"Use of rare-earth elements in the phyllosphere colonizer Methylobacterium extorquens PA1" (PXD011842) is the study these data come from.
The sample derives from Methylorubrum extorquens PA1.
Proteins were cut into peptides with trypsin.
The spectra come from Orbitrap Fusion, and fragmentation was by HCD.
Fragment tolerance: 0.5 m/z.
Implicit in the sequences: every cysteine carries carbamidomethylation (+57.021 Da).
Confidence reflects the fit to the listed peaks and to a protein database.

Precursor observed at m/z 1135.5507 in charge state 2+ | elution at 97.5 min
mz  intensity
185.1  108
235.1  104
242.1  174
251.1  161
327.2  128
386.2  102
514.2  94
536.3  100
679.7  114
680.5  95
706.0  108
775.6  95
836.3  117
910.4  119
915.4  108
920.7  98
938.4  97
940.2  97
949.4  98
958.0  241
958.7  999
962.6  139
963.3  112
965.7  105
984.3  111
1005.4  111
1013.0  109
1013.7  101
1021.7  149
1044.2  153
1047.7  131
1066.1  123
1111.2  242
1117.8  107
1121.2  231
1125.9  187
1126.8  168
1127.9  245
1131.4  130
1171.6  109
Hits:
- HLTWEEAACYTLTLATAYR (prob. 60%)
Assigned peaks: {"b2 +HL": 251.1, "b8": 938.4, "a8": 910.4}